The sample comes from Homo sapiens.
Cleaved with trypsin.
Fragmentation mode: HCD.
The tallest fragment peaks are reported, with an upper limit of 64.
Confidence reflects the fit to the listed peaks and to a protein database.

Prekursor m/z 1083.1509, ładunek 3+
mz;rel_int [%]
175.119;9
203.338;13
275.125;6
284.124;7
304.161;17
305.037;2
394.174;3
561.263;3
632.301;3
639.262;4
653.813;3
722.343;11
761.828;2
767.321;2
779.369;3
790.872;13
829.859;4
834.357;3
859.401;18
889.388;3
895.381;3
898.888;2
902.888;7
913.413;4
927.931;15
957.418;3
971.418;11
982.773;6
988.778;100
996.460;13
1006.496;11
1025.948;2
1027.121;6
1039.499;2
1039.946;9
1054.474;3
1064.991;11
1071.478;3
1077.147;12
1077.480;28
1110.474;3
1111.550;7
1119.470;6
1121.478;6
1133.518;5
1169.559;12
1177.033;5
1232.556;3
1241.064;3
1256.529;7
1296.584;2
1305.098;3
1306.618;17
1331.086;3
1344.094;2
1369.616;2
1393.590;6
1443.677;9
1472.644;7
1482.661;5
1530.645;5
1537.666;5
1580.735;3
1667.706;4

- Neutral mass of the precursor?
  The expression (m/z − 1.00728) × 3 evaluates to 3246.431 Da.

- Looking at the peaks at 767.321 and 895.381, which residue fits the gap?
  Subtraction gives 128.060, which matches the residue mass of glutamine (Q) (128.059).

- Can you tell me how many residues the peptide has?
  It contains 28 residues.

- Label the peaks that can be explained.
  - y1, 175.119
- int HH, 275.125
- b3, 284.124
- y2, 304.161
- y5, 561.263
- y6, 632.301
- b6, 639.262
- y12²⁺, 653.813
- y13²⁺, 722.343
- b7, 767.321
- y7, 779.369
- y14²⁺, 790.872
- b14²⁺, 834.357
- y15²⁺, 859.401
- b8, 895.381
- b15²⁺, 902.888
- y16²⁺, 927.931
- b16²⁺, 971.418
- y25³⁺, 988.778
- y17²⁺, 996.460
- y10, 1006.496
- y26³⁺, 1027.121
- b17²⁺, 1039.946
- y18²⁺, 1064.991
- prec-H2O³⁺, 1077.147
- prec-NH3³⁺, 1077.480
- b10, 1119.470
- b18²⁺, 1121.478
- y19²⁺, 1133.518
- y11, 1169.559
- y20²⁺, 1177.033
- y21-NH3²⁺, 1232.556
- y21²⁺, 1241.064
- b11, 1256.529
- y22-NH3²⁺, 1296.584
- y22²⁺, 1305.098
- y12, 1306.618
- b23²⁺, 1344.094
- y23²⁺, 1369.616
- b12, 1393.590
- y13, 1443.677
- b26²⁺, 1472.644
- y25²⁺, 1482.661
- b13, 1530.645
- y14, 1580.735
- b14, 1667.706

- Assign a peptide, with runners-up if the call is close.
  1. PADPEEQQSHHHHHHHHYGGLFAGAEER, probability 99%